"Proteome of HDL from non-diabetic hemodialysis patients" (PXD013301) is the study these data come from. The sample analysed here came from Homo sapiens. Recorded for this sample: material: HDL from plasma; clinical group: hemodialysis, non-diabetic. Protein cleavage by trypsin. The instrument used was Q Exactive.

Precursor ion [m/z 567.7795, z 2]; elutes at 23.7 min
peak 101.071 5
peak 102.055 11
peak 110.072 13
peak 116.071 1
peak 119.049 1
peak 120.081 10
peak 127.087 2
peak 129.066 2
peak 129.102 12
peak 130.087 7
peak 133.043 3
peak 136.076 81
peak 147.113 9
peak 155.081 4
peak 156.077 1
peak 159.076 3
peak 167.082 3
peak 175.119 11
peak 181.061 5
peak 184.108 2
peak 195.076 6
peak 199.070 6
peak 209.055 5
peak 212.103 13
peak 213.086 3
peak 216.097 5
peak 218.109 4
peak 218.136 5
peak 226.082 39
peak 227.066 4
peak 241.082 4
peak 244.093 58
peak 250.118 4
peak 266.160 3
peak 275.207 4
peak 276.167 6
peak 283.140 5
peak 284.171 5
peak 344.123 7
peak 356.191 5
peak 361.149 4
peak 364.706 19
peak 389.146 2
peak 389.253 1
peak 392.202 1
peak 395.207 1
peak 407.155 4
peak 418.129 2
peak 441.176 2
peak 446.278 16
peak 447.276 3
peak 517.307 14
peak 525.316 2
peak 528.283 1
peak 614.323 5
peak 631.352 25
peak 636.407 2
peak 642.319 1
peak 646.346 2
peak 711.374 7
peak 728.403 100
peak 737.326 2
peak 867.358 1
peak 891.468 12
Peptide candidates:
1. ENYPNAGLTR - 99%
Modified residues: none | Elemental formula: C48H75N15O17 | Intensity explained: 71% | Cleavages seen: 7 of 9 | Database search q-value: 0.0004 | Source protein: Apolipoprotein(a) (LPA, P08519) | Residues: 1091-1100 | Neutral mass: 1133.544 Da
Matched peaks: 175.12 -> y1 +R, 276.17 -> y2 +T, 389.25 -> y3 +L, 517.31 -> y5 +AG, 631.35 -> y6 +N, 728.40 -> y7 +P, 364.71 -> y7(2+), 891.47 -> y8 +Y, 244.09 -> b2 +EN, 407.16 -> b3 +Y, 614.32 -> y6-17, 711.37 -> y7-17, 356.19 -> y7-17(2+), 226.08 -> b2-18, 227.07 -> b2-17, 389.15 -> b3-18, 102.06 -> a1, 216.10 -> a2, 101.07 -> int(AG-28), 129.07 -> int(AG), 184.11 -> int(PN-28), 212.10 -> int(PN), 283.14 -> int(PNA), 136.08 -> immonium Y